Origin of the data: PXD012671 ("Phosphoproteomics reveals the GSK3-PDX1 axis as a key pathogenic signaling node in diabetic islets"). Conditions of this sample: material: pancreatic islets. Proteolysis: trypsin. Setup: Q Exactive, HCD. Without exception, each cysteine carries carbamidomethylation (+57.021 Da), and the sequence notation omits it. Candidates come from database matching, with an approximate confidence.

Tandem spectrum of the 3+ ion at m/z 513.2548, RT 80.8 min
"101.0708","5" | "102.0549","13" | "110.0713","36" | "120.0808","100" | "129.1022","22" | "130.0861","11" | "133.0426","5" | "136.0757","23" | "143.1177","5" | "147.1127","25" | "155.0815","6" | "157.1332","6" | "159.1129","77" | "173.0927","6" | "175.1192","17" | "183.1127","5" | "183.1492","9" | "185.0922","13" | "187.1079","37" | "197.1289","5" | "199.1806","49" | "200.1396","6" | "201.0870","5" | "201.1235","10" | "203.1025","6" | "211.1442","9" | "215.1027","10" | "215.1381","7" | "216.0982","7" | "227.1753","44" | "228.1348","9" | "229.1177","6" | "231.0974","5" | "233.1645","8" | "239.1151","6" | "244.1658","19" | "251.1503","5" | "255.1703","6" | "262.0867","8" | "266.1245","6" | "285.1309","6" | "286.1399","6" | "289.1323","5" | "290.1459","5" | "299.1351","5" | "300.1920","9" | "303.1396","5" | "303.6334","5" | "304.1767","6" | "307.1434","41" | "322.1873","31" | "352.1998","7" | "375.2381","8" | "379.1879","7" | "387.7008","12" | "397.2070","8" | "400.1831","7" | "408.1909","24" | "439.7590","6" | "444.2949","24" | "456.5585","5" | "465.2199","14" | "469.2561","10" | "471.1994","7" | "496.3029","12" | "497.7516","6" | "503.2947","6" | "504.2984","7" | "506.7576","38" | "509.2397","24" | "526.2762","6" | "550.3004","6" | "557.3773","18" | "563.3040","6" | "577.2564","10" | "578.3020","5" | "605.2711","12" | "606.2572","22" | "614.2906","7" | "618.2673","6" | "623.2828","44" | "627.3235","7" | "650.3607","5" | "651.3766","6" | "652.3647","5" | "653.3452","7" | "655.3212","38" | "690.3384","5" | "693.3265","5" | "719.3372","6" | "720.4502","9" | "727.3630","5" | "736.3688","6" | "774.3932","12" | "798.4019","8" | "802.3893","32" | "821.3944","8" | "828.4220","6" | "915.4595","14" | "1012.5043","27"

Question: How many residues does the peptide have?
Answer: Length: 13 residues.

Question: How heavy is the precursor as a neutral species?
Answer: Result 1536.743 Da; calc: (m/z − 1.00728) × 3.

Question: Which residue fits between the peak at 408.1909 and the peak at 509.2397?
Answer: The gap equals 101.0488 and corresponds to threonine (T), which has a residue mass of 101.0477.

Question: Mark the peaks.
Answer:
m/z 147.1127: y1 +K
m/z 307.1434: y2 +C
m/z 408.1909: y3 +T
m/z 509.2397: y4 +T
m/z 623.2828: y5 +N
m/z 736.3688: y6 +L
m/z 322.1873: b3 +ALH
m/z 469.2561: b4 +F
m/z 526.2762: b5 +G
m/z 655.3212: b6 +E
m/z 802.3893: b7 +F
m/z 129.1022: y1-H2O
m/z 130.0861: y1-NH3
m/z 289.1323: y2-H2O
m/z 605.2711: y5-H2O
m/z 606.2572: y5-NH3
m/z 303.1396: y5-H2O²⁺
m/z 303.6334: y5-NH3²⁺
m/z 719.3372: y6-NH3
m/z 304.1767: b3-H2O
m/z 157.1332: a2
m/z 627.3235: a6
m/z 774.3932: a7
m/z 185.0922: int(TT-H2O)
m/z 200.1396: int(LN-CO)
m/z 203.1025: int(TT)
m/z 216.0982: int(NT)
m/z 228.1348: int(LN)
m/z 251.1503: int(LH)
m/z 262.0867: int(TC)
m/z 471.1994: int(HFGE)
m/z 102.0549: E immonium
m/z 110.0713: H immonium
m/z 120.0808: F immonium
m/z 133.0426: C(cam) immonium

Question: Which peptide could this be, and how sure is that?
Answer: ALHFGEFLNTTCK
P(correct): 99%

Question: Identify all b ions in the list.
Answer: b3, b4, b5, b6 and b7.

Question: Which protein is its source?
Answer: Maestro heat-like repeat-containing protein family member 1 (MROH1, Q8NDA8, Homo sapiens), residues 1543 to 1555.